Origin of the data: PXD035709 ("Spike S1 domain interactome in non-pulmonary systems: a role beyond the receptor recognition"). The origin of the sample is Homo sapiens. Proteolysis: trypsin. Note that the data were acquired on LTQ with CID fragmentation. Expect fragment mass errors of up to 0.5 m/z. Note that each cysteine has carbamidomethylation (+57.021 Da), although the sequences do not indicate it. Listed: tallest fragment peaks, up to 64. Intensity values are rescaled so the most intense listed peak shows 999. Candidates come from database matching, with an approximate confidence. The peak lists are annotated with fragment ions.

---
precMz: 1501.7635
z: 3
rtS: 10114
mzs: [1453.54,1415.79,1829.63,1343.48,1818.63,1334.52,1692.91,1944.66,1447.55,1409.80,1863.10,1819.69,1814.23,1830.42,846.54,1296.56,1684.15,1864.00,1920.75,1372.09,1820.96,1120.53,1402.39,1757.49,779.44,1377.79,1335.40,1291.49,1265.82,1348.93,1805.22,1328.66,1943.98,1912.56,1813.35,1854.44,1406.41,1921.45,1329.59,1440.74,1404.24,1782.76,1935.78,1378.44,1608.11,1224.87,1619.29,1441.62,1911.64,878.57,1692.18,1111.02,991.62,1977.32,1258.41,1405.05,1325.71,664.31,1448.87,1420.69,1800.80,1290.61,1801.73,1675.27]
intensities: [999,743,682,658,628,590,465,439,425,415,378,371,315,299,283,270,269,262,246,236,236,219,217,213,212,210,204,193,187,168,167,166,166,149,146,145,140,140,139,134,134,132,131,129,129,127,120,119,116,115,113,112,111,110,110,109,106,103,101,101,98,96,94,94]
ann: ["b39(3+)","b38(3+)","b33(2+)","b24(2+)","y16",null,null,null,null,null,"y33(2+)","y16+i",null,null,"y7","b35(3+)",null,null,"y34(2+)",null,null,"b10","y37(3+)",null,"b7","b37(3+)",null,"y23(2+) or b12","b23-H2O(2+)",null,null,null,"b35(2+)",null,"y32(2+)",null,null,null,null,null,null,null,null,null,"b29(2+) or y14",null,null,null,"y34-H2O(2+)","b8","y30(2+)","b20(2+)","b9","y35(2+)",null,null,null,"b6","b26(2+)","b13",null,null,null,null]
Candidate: LGEHNIDVLEGNEQFINAAK(fo)IITHPNFNGNTLDNDIMLIK (0.20); or LGEHNIDVLEGNEQFINAAKIIT(fo)HPNFNGNTLDNDIMLIK (0.10)
These differ only in where the modification sits.
Neutral mass: 4502.269 Da